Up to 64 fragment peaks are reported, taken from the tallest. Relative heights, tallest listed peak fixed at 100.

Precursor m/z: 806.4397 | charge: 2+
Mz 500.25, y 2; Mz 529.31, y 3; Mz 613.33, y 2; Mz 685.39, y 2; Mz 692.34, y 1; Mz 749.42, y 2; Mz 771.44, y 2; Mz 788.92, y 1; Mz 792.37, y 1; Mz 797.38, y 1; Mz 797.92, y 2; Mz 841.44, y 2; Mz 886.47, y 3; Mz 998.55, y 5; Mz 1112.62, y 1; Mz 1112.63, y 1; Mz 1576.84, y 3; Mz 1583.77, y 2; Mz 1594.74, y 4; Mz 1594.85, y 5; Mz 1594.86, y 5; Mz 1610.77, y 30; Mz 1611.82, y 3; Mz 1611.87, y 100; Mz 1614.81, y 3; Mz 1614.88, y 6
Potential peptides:
1. NQKEIIDQ(+0.98)IPEKR	fairly high
PTMs: deamidation on Q8
Error: +1.3 ppm
Explained intensity: 63%
Bonds covered: 7 of 12
Measured neutral mass: 1610.865 Da
What each peak is: y4 at 529.31 | y6 at 771.44 | y7 at 886.47 | y9 at 1112.63 | y11++ at 685.39 | y12++ at 749.42 | b4 at 500.25 | b5 at 613.33 | b7 at 841.44 | parent-NH3++ at 797.92 | parent at 1611.87

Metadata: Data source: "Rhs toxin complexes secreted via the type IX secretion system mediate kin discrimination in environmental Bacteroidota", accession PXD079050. The sample analysed here came from Chryseobacterium nematophagum. Experimental condition: material: culture supernatant (secreted proteins); genotype: wild type; time: overnight culture; extract: TCA precipitation. Proteins were proteolysed with trypsin. The spectra were recorded on timsTOF HT.